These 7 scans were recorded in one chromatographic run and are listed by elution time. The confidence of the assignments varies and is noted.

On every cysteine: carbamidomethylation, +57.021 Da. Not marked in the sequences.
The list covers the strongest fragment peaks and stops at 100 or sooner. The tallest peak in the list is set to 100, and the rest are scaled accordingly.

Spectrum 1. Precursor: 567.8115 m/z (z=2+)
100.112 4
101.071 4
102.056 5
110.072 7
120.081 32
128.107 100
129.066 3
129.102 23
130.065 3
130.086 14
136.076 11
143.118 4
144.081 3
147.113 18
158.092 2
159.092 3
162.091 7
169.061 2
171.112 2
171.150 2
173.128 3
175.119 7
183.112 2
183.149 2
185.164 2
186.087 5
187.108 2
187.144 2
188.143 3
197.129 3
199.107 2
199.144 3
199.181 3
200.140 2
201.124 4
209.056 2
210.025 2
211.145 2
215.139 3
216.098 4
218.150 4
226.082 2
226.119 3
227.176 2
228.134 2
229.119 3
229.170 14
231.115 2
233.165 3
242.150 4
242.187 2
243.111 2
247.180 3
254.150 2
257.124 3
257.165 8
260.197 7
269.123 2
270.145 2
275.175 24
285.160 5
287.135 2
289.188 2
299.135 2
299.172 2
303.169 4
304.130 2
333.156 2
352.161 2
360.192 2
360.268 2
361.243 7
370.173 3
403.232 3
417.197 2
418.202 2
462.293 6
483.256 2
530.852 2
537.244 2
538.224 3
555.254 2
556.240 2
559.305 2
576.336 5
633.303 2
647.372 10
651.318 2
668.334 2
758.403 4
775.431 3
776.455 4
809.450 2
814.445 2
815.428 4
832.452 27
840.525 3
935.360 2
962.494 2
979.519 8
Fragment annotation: [(147.113, "y1 +K"), (260.197, "y2 +L"), (361.243, "y3 +T"), (462.293, "y4 +T"), (576.336, "y5 +N"), (647.372, "y6 +A"), (775.431, "y7 +Q"), (832.452, "y8 +G"), (979.519, "y9 +F"), (303.169, "b2 +[Acetyl]-IF"), (360.192, "b3 +G"), (129.102, "y1-H2O"), (130.086, "y1-NH3"), (242.187, "y2-H2O"), (758.403, "y7-NH3"), (814.445, "y8-H2O"), (815.428, "y8-NH3"), (962.494, "y9-NH3"), (285.160, "b2-H2O"), (128.107, "a1"), (275.175, "a2"), (158.092, "int(GQ-CO)"), (186.087, "int(GQ)"), (187.144, "int(TL-CO)"), (197.129, "int(TL-H2O)"), (215.139, "int(TL)"), (216.098, "int(NT)"), (257.124, "int(GQA)"), (269.123, "int(ANT-H2O)"), (287.135, "int(ANT)"), (333.156, "int(FGQ)"), (101.071, "Q immonium"), (120.081, "F immonium")]
Putative IDs:
1. [Acetyl]-IFGQANTTLK, probability 99%
Explained intensity: 63%
Protein match: Long-chain-fatty-acid--CoA ligase 1 (ACSL1, P33121)
Neutral mass: 1133.608 Da
Order taken from the database: none

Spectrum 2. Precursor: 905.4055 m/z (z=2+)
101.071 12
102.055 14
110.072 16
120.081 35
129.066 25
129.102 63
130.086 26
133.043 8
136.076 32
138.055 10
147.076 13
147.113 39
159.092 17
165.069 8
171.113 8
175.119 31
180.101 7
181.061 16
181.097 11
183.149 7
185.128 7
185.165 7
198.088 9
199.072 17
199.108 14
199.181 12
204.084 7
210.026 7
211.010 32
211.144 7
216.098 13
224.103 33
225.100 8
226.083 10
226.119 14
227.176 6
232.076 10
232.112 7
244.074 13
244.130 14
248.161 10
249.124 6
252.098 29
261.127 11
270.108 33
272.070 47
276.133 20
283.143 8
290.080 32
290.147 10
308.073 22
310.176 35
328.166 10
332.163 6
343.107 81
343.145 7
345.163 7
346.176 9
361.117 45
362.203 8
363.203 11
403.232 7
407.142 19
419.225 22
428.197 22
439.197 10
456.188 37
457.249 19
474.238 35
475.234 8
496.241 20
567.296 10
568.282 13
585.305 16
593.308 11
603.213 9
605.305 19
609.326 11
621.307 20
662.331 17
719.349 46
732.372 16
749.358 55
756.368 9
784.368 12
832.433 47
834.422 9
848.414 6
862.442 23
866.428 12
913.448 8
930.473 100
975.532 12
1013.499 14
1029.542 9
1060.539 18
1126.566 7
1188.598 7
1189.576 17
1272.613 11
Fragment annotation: [(147.113, "y1 +K"), (310.176, "y2 +Y"), (457.249, "y3 +F"), (585.305, "y4 +Q"), (732.372, "y5 +F"), (930.473, "y7 +PT"), (1029.542, "y8 +V"), (1189.576, "y9 +C"), (290.080, "b2 +EC"), (361.117, "b3 +A"), (129.102, "y1-H2O"), (130.086, "y1-NH3"), (567.296, "y4-H2O"), (568.282, "y4-NH3"), (913.448, "y7-NH3"), (1272.613, "y10-CH4SO"), (272.070, "b2-H2O"), (343.107, "b3-H2O"), (456.188, "b4-H2O"), (102.055, "a1"), (328.166, "int(PTF-H2O)"), (332.163, "int(AIM[Oxidation])"), (346.176, "int(PTF)"), (407.142, "int(M[Oxidation]CV)"), (439.197, "int(QFY)"), (474.238, "int(PTFQ)"), (621.307, "int(PTFQF)"), (784.368, "int(PTFQFY)"), (101.071, "Q immonium"), (120.081, "F immonium"), (133.043, "C(cam) immonium"), (136.076, "Y immonium")]
Putative IDs:
1. ECAIM[Oxidation]CVPTFQFYK, probability 99%
Explained intensity: 46%
Protein match: Thioredoxin domain-containing protein 2 (TXNDC2, Q86VQ3)
Neutral mass: 1808.796 Da
Order taken from the database: E1-C2, I4-M5, P8-T9

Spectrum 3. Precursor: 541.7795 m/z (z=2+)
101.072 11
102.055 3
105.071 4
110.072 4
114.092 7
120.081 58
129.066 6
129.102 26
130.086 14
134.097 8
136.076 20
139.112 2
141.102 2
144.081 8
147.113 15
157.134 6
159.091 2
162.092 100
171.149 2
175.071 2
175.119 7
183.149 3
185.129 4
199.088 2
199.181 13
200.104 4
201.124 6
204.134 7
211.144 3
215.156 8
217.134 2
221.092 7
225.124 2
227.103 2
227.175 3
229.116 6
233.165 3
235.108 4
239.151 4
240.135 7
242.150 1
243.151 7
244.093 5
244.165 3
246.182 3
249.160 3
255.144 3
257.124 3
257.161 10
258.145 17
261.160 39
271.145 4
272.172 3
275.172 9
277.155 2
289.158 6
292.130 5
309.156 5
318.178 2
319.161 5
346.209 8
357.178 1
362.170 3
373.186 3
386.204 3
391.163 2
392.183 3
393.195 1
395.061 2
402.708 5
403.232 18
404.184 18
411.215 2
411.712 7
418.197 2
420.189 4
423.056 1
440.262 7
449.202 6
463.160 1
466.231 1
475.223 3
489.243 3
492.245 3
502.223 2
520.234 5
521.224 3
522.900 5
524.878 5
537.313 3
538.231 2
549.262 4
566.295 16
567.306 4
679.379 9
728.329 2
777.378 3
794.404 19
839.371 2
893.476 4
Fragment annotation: [(147.113, "y1 +K"), (275.172, "y2 +Q"), (346.209, "y3 +A"), (403.232, "y4 +G"), (566.295, "y5 +Y"), (679.379, "y6 +L"), (794.404, "y7 +D"), (893.476, "y8 +V"), (289.158, "b2 +[Acetyl]-FV"), (404.184, "b3 +D"), (129.102, "y1-H2O"), (130.086, "y1-NH3"), (257.161, "y2-H2O"), (258.145, "y2-NH3"), (386.204, "y4-NH3"), (549.262, "y5-NH3"), (777.378, "y7-NH3"), (271.145, "b2-H2O"), (162.092, "a1"), (261.160, "a2"), (129.066, "int(GA)"), (200.104, "int(AQ)"), (221.092, "int(YG)"), (249.160, "int(LY-CO)"), (257.124, "int(GAQ)"), (277.155, "int(LY)"), (292.130, "int(YGA)"), (392.183, "int(DLY)"), (420.189, "int(YGAQ)"), (449.202, "int(DLYG)"), (101.072, "Q immonium"), (120.081, "F immonium"), (136.076, "Y immonium")]
Putative IDs:
1. [Acetyl]-FVDLYGAQK, probability 99%
Explained intensity: 65%
Protein match: Trifunctional enzyme subunit alpha, mitochondrial (HADHA, P40939)
Neutral mass: 1081.544 Da
Order taken from the database: none

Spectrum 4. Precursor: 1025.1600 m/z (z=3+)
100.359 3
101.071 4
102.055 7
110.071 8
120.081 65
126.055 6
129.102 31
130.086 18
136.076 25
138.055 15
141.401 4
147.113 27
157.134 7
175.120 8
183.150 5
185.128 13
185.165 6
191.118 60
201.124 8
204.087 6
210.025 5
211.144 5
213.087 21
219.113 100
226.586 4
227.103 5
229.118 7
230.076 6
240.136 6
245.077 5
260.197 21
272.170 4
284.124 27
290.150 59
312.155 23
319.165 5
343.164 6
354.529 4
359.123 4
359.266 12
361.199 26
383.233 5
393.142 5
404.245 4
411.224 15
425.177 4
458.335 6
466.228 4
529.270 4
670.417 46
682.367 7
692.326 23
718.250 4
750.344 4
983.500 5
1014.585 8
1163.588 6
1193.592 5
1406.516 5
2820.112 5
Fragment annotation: [(147.113, "y1 +K"), (260.197, "y2 +L"), (359.266, "y3 +V"), (458.335, "y4 +V"), (670.417, "y6 +PD"), (1193.592, "y10"), (219.113, "b2 +AF"), (290.150, "b3 +A"), (129.102, "y1-H2O"), (130.086, "y1-NH3"), (191.118, "a2"), (157.134, "int(AL-CO)"), (185.128, "int(AL)"), (201.124, "int(TV)"), (213.087, "int(DP)"), (229.118, "int(DL)"), (230.076, "int(ND)"), (312.155, "int(PDV)"), (343.164, "int(LND)"), (393.142, "int(NYD)"), (411.224, "int(PDVV)"), (102.055, "E immonium"), (110.071, "H immonium"), (120.081, "F immonium"), (136.076, "Y immonium")]
Putative IDs:
1. AFALNDLDDYEKHFTVMNYDPDVVLK isolated at M+1, probability 80%
2. AFALN[Deamidated]DLDDYEKHFTVMNYDPDVVLK, probability 10%
The extra dalton could be deamidation or an isotope peak.
Protein match: Tubulin--tyrosine ligase-like protein 12 (TTLL12, Q14166)
Neutral mass: 3072.458 Da (M+1 peak)

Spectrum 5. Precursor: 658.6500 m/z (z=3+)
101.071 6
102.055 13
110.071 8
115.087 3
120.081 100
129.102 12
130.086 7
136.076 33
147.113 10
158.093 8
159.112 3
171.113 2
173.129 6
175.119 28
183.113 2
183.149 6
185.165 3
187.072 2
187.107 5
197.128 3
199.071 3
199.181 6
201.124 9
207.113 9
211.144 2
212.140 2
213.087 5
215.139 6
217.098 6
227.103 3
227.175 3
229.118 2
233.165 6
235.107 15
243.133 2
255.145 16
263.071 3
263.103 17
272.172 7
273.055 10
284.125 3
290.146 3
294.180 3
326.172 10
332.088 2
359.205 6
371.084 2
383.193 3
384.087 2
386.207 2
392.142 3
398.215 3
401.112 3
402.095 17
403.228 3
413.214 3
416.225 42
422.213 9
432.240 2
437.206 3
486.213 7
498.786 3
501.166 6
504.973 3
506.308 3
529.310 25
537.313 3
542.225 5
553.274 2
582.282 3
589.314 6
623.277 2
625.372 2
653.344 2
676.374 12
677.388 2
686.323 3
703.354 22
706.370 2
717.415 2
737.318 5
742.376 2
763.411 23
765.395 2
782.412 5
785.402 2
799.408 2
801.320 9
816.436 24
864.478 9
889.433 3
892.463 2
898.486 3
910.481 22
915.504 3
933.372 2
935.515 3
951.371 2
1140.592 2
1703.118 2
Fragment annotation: [(175.119, "y1 +R"), (272.172, "y2 +P"), (359.205, "y3 +S"), (416.225, "y4 +G"), (529.310, "y5 +I"), (676.374, "y6 +F"), (763.411, "y7 +S"), (910.481, "y8 +F"), (263.103, "b2 +FD"), (392.142, "b3 +E"), (951.371, "b8"), (158.093, "y1-NH3"), (255.145, "y2-NH3"), (398.215, "y4-H2O"), (892.463, "y8-H2O"), (933.372, "b8-H2O"), (235.107, "a2"), (171.113, "int(IG)"), (173.129, "int(SL-CO)"), (183.113, "int(SL-H2O)"), (183.149, "int(PL-CO)"), (201.124, "int(SL)"), (211.144, "int(PL)"), (227.103, "int(EP)"), (229.118, "int(LD)"), (263.071, "int(DM[Oxidation])"), (326.172, "int(PLD)"), (102.055, "E immonium"), (120.081, "F immonium")]
Putative IDs:
1. FDEPLDM[Oxidation]SLFSFIGSPR, probability 99%
Explained intensity: 52%
Protein match: Hyaluronidase PH-20 (SPAM1, P38567)
Neutral mass: 1972.928 Da
Order taken from the database: F1-D2, P4-S8

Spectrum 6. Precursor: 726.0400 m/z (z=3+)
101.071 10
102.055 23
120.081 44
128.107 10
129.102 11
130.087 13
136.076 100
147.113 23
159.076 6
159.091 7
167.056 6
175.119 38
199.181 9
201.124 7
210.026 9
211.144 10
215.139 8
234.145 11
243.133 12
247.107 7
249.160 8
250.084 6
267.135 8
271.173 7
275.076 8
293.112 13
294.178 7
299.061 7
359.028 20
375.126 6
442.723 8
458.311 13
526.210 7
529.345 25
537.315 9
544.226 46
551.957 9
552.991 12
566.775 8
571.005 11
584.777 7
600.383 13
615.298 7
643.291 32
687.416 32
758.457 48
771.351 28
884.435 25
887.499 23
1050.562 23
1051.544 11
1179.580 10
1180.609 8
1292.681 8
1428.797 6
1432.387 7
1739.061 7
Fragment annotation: [(175.119, "y1 +R"), (458.311, "y4 +GLI"), (529.345, "y5 +A"), (600.383, "y6 +A"), (687.416, "y7 +S"), (758.457, "y8 +A"), (887.499, "y9 +E"), (1050.562, "y10 +Y"), (1179.580, "y11 +E"), (1292.681, "y12 +L"), (544.226, "b5"), (643.291, "b6 +V"), (771.351, "b7 +Q"), (884.435, "b8 +L"), (271.173, "y2-NH3"), (267.135, "b2-H2O"), (526.210, "b5-H2O"), (128.107, "a1"), (615.298, "a6"), (159.076, "int(AS)"), (215.139, "int(LE-CO)"), (243.133, "int(LE)"), (293.112, "int(EY)"), (101.071, "Q immonium"), (102.055, "E immonium"), (136.076, "Y immonium")]
Putative IDs:
1. [Acetyl]-LEGSDVQLLEYEASAAGLIR, probability 99%
Explained intensity: 64%
Protein match: Dipeptidyl peptidase 3 (DPP3, Q9NY33)
Neutral mass: 2175.098 Da
Order taken from the database: L1-D5, G17-I19

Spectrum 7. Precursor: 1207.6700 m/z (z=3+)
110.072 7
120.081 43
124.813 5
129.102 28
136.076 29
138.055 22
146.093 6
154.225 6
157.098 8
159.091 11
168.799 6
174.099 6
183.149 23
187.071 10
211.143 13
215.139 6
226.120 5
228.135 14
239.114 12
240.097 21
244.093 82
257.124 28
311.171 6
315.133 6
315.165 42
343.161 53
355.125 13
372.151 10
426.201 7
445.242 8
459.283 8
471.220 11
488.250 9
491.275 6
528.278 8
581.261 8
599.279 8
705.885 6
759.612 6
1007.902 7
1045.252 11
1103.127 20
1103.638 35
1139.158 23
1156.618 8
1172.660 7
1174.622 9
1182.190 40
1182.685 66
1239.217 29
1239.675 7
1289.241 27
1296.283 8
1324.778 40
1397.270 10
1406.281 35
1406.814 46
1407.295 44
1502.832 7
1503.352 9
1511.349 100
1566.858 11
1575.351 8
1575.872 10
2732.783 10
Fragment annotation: [(459.283, "y4"), (1103.127, "y20^2+"), (1182.190, "y22^2+ +SA"), (1289.241, "y24^2+ +TI"), (1324.778, "y25^2+ +A"), (1406.281, "y26^2+ +Y"), (1511.349, "y28^2+ +PI"), (187.071, "b2 +DA"), (244.093, "b3 +G"), (343.161, "b4 +V"), (471.220, "b5 +Q"), (599.279, "b6 +Q"), (1397.270, "y26-H2O^2+"), (1502.832, "y28-NH3^2+"), (1566.858, "y29-NH3^2+"), (581.261, "b6-H2O"), (315.165, "a4"), (129.102, "int(GV-CO)"), (157.098, "int(GV)"), (183.149, "int(PI-CO)"), (211.143, "int(PI)"), (215.139, "int(TI)"), (226.120, "int(QP)"), (228.135, "int(VQ)"), (257.124, "int(QQ)"), (445.242, "int(PIYA)"), (120.081, "F immonium"), (136.076, "Y immonium"), (1103.638, "y20^2+ iso1"), (1182.685, "y22^2+ iso1")]
Putative IDs:
1. DAGVQQPIYATISAGVVNTIFTLLSLFLVERAGR isolated at M+1, probability 90%
Explained intensity: 66%
Protein match: Solute carrier family 2, facilitated glucose transporter member 14 (SLC2A14, Q8TDB8)
Neutral mass: 3619.988 Da (M+1 peak)
Order taken from the database: D1-A2, P7-I8, T11-I12, S13-A14, G15-E30, R31-R34

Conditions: Organism of origin: Homo sapiens. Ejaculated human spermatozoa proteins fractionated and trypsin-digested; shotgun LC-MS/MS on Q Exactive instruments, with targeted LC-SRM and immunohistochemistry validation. Sample details: material: ejaculated spermatozoa. Protease for the digest: trypsin. The peptide ions were fragmented by HCD.